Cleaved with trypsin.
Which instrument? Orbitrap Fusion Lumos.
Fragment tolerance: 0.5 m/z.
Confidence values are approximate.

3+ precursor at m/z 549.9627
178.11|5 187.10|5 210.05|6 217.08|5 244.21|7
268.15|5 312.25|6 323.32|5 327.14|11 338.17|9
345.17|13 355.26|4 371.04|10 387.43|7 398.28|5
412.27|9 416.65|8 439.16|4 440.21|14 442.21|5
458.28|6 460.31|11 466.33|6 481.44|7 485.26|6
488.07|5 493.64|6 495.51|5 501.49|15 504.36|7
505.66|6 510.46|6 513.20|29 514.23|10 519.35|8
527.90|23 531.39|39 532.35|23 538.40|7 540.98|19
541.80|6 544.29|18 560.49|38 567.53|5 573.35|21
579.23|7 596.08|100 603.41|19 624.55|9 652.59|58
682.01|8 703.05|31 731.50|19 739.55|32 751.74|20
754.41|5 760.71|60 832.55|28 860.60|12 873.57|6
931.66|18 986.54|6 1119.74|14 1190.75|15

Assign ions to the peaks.
387.43 y3
603.41 y5
731.50 y6
832.55 y7
931.66 y8
466.33 y8^2
1119.74 y10
560.49 y10^2
1190.75 y11
596.08 y11^2
652.59 y12^2
703.05 y13^2
760.71 y14^2
244.21 b3
345.17 b4
458.28 b5
485.26 y4-NH3
327.14 b4-H2O
440.21 b5-H2O
531.39 y15^3 or y9^2
544.29 precursor-H2O^3

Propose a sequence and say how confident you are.
GADTIAGMVTKTDVLR
Certainty: firm